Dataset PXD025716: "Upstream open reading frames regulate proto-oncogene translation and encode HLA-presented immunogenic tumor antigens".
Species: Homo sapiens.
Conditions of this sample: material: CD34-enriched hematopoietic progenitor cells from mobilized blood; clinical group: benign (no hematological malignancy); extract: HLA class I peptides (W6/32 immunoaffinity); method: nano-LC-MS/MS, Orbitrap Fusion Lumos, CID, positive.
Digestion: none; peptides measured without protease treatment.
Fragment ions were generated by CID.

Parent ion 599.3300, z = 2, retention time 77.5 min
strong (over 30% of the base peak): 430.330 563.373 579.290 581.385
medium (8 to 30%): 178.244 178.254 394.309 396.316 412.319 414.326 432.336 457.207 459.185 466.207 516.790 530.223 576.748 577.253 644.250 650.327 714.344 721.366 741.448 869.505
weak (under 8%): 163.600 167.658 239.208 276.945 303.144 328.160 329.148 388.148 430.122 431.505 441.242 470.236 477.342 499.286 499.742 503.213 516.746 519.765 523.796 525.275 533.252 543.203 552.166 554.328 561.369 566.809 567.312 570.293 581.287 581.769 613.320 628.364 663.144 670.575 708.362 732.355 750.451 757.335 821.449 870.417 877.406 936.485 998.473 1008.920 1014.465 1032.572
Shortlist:
#1 AEVKSLIQYF [90%]
Modifications: none
Error: +1.1 ppm
Bonds covered: 5 of 9
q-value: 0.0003
Organism: Homo sapiens
Residues whose order the peaks leave open: A1-E2, V3-L6
Peak assignments: y2 = 329.148, y7-NH3++ = 441.242, y3 = 457.207, y8++ = 499.286, b9++ = 516.790, y4 = 570.293, b6 = 628.364, b7 = 741.448, b8 = 869.505, b9 = 1032.572
Likely co-fragmented peptide: EEFAAALYHF (2+), giving y2 = 303.144, y3 = 466.207, y4 = 579.290, y5 = 650.327, y6 = 721.366, b7 = 732.355